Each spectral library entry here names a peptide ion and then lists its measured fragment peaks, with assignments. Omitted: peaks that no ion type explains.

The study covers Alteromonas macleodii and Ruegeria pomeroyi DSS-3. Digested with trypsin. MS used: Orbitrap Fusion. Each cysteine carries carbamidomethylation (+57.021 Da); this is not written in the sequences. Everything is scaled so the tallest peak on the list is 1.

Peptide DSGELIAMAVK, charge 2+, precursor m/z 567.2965
159.076|0.11 int. GE-CO
171.112|0.11 int. AV
175.071|0.89 a2+
175.088|0.05 int. AM-CO
185.055|0.58 b2-H2O+
185.129|0.07 int. IA
187.071|0.60 int. GE
199.180|0.12 int. LI-CO
203.066|0.44 b2+
203.085|0.23 int. AM
215.139|0.06 int. EL-CO
227.175|0.10 int. LI
228.170|0.06 y2-H2O+
242.077|0.77 b3-H2O+
243.133|0.15 int. EL
246.181|0.35 y2+
260.087|0.22 b3+
274.121|0.31 int. AMA
298.212|0.16 int. LIA
300.155|0.38 int. GEL
302.153|0.07 int. MAV
316.169|0.15 int. IAM
317.218|0.44 y3+
361.134|0.17 a4+
371.119|0.24 b4-H2O+
373.190|0.17 int. AMAV
387.206|0.30 int. IAMA
389.129|0.43 b4+
448.258|0.39 y4+
484.203|0.09 b5-H2O+
502.215|0.14 b5+
519.295|1.00 y5+
632.379|0.92 y6+
745.462|0.77 y7+
874.505|0.13 y8+
931.526|0.41 y9+
Reliability: 99%